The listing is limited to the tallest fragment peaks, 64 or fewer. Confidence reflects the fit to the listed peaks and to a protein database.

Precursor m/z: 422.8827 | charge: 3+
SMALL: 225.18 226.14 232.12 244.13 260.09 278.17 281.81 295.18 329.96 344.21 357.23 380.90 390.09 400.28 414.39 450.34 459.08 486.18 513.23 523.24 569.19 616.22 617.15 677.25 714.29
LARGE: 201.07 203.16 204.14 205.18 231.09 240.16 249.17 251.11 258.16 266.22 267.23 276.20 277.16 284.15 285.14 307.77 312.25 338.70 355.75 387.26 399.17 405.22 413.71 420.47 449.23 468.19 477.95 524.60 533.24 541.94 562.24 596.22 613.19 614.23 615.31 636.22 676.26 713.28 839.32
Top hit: ALQDYNLHHR
Match probability: 99%
Modified residues: none
Error: -0.2 ppm
Cleavages seen: 7 of 9
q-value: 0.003
Protein match: NTD biosynthesis operon regulator NtdR (ntdR, O07567)
Organism: Bacillus subtilis
Neutral mass: 1265.626 Da
Fragment ions: y_4(2+) 281.81; b_3-H2O or y_2-NH3 295.18; y_2 312.25; y_5(2+) 338.70; y_6(2+) 420.47; y_3 449.23; y_3 isotope 450.34; y_7(2+) 477.95; y_8(2+) 541.94; y_4 562.24; y_5 676.26; y_5 isotope 677.25; y_6 839.32

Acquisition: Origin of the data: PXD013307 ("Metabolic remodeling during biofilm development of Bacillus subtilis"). Sample species: Bacillus subtilis subsp. subtilis NCIB 3610 = ATCC 6051 = DSM 10. Recorded for this sample: strain: NCIB 3610; material: pellicle biofilm cells; time: 32 h. Digestion protease: trypsin. The experiment used HCD for fragmentation. Expect fragment mass errors of up to 0.5 m/z.